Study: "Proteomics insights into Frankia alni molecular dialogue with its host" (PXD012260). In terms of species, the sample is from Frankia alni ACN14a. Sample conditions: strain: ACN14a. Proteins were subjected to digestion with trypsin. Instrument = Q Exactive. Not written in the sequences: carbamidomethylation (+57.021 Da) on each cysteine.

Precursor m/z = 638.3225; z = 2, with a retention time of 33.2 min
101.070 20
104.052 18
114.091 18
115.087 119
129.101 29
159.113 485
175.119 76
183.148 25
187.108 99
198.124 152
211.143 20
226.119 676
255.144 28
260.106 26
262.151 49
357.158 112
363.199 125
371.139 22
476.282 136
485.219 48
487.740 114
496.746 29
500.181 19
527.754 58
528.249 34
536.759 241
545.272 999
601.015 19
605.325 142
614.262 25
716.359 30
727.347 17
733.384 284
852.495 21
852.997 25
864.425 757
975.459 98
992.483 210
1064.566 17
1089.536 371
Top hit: SVPQMQEITSR [99%]
Mods: none
Formula: C52H90N16O19S
Precursor mass error: +1.2 ppm
Bond coverage: 9 of 10
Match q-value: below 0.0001
From protein: Nucleotide-binding protein (FRAAL6506, Q0RBQ5)
Precursor neutral mass: 1274.630 Da
Fragment matches: {"175.119": "y(1)", "262.151": "y(2)", "363.199": "y(3)", "476.282": "y(4)", "605.325": "y(5)", "733.384": "y(6)", "864.425": "y(7)", "992.483": "y(8)", "496.746": "y(8) 2+", "1089.536": "y(9)", "545.272": "y(9) 2+", "187.108": "b(2)", "716.359": "y(6)-NH3", "975.459": "y(8)-NH3", "487.740": "y(8)-H2O 2+", "536.759": "y(9)-NH3 2+", "159.113": "a(2)", "198.124": "int PQ-CO", "226.119": "int PQ", "260.106": "int QM", "357.158": "int PQM", "485.219": "int PQMQ", "614.262": "int PQMQE", "727.347": "int PQMQEI", "101.070": "imm. Q", "104.052": "imm. M"}